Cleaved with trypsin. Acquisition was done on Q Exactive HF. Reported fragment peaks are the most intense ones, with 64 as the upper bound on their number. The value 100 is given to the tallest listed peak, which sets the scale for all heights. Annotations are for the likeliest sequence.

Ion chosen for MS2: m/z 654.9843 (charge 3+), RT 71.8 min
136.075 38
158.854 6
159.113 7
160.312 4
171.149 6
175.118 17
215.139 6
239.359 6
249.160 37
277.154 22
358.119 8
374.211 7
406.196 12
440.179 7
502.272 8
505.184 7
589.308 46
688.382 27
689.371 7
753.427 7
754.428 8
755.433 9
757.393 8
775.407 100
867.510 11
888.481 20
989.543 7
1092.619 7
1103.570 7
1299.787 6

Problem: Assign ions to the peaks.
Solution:
y1: 175.118
y3: 374.211
y4: 502.272
y5: 589.308
y6: 688.382
y7: 775.407
y8: 888.481
y9: 989.543
y10: 1103.570
b2: 277.154
b3: 406.196
y7-H2O: 757.393
a2: 249.160
int TL: 215.139
int YEF: 440.179
imm Y: 136.075

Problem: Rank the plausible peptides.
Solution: LYEFFC[Carbamidomethyl]NTLSVSQQAR
Reliability: almost certain

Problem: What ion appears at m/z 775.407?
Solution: That's y7 at m/z 775.407, in other words the last 7 residues (SVSQQAR), charge 1+.

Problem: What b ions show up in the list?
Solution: b2 and b3.

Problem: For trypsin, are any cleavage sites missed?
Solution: Missed cleavages: none.

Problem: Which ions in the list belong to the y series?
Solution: y1, y3, y4, y5, y6, y7, y8, y9 and y10.